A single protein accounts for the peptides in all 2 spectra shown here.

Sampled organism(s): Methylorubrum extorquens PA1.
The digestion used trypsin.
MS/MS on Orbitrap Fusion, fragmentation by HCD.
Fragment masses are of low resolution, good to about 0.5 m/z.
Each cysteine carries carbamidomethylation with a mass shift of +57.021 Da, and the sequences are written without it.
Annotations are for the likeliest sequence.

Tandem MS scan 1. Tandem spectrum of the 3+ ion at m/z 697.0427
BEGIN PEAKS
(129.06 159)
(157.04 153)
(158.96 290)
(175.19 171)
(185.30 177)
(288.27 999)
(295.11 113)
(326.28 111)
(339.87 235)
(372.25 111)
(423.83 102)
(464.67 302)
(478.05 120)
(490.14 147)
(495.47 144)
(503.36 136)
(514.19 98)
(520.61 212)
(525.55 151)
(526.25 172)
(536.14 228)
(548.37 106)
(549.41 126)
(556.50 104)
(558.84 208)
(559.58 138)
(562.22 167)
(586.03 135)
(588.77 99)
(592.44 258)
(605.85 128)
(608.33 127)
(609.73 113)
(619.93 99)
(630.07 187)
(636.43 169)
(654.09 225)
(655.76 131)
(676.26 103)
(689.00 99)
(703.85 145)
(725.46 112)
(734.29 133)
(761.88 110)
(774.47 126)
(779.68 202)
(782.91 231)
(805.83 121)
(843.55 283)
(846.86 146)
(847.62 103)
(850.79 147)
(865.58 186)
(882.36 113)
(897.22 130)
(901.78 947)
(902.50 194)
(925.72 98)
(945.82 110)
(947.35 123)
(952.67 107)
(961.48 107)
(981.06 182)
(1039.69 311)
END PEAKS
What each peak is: 175.19 [y1], 288.27 [y2], 339.87 [y5^2+], 326.28 [b3], 1039.69 [b9], 520.61 [b9^2+], 901.78 [b15^2+], 185.30 [a2], 158.96 [imm(W)]
Leading candidate: LVLRAEEIDWDAFKDIR
Posterior probability: 85%

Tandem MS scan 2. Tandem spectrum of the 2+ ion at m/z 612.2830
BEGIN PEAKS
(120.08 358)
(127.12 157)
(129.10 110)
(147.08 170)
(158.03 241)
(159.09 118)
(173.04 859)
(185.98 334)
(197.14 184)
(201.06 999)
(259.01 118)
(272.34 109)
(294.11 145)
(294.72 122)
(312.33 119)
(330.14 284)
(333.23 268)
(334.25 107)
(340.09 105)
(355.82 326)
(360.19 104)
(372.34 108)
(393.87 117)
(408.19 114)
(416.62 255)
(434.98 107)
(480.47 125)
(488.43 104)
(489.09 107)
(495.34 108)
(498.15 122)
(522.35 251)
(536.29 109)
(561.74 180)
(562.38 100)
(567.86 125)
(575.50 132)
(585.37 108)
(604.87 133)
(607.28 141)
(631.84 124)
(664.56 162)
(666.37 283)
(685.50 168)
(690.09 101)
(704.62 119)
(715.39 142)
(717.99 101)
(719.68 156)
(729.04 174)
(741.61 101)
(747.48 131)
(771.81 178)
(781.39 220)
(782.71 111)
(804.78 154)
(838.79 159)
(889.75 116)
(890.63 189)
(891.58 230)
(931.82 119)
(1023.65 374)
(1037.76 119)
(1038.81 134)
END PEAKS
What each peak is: 147.08 [y1], 294.11 [y2], 666.37 [y5], 781.39 [y6], 1023.65 [y8], 201.06 [b2], 330.14 [b3], 129.10 [y1-H2O], 173.04 [a2], 120.08 [imm(F)], 159.09 [imm(W)]
Leading candidate: AEEIDWDAFK
Posterior probability: 99%

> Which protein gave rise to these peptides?
4-hydroxy-3-methylbut-2-enyl diphosphate reductase (ispH, A0A1P8QTY5).

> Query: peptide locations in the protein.
LVLRAEEIDWDAFKDIR (270-286), AEEIDWDAFK (274-283).

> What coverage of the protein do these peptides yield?
Coverage 5% (17/340 residues).